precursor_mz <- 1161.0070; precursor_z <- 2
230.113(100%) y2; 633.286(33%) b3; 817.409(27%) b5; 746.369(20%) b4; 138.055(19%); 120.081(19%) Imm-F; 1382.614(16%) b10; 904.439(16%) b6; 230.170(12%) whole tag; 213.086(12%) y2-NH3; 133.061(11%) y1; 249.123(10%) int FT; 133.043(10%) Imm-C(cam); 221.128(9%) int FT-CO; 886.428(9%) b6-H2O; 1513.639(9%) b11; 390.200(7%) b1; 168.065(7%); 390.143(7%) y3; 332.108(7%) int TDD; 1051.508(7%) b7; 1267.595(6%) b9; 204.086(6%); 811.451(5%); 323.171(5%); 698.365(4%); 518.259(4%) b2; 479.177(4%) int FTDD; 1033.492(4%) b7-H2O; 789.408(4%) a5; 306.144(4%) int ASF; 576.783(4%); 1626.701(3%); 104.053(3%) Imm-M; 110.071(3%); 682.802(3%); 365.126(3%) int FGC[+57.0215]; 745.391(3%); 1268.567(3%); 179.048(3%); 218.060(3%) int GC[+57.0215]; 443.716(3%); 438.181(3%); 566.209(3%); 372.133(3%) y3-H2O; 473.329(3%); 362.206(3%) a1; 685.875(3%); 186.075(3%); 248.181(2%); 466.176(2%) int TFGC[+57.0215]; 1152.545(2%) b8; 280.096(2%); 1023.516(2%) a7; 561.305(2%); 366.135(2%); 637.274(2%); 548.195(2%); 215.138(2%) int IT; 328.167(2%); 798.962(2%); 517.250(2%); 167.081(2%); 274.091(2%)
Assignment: [+229.1629]-C[+57.0215]QDLASFTDDMITFGC[+57.0215]PN
Chance of being right: 99%
Modifications: a TMT 6/10/11-plex tag on the N-terminus, carbamidomethylation on C1 and carbamidomethylation on C16
Formula: C95[13C]4H150N23[15N]O34S3
Theoretical neutral mass: 2320.0013 Da
Precursor mass error: -0.8 ppm
Protein: Complement C3 (C3, A0A8C0NYP3)
Location: 1696-1713
Observed mass: 2319.999 Da

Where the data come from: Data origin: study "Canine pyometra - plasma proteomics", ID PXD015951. The origin of the sample is Canis lupus familiaris. Enzyme used for proteolysis: trypsin. Acquisition was done on Q Exactive Plus.